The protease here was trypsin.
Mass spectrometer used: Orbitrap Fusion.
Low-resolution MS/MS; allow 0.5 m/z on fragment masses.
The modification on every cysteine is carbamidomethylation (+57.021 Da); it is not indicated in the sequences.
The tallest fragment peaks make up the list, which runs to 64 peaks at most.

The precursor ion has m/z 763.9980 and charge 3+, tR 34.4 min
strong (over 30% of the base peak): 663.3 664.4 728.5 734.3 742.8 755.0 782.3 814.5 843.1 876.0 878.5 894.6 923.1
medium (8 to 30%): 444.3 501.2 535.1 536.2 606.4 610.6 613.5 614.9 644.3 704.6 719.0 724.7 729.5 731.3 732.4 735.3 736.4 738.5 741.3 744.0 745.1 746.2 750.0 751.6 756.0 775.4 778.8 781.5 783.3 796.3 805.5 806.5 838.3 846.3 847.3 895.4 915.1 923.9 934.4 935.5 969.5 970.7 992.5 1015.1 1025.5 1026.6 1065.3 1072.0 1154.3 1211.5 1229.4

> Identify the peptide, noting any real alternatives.
FFDDQEPWYQEAAGACLDK
Estimated confidence: 99%

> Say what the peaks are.
mz,ion
535.1,y(4)
613.5,y(11) 2+
614.9,b(9) 2+
663.3,y(6)
664.4,y(6) iso1
734.3,y(7)
735.3,y(7) iso1
755.0,y(13) 2+
778.8,b(12) 2+
782.3,b(6)
783.3,b(6) iso1
805.5,y(8) or b(13)-H2O 2+
814.5,b(13) 2+
843.1,b(14) 2+
878.5,b(15) 2+
934.4,y(9)
935.5,y(9) iso1
1015.1,b(17) 2+
1065.3,b(8)
1072.0,y(18) 2+

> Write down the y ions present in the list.
y4, y6, y7, y9, y11, y13 and y18.

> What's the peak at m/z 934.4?
The peak at m/z 934.4 is assigned to y(9), which represents the last 9 residues (EAAGACLDK), charge 1+.

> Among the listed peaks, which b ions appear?
b6, b8, b9, b12, b13, b14, b15 and b17.

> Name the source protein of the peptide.
Histidinol-phosphatase (B2M23_15645, A0AAC9W495), residues 179 to 197; number of other genes with the same peptide: 1.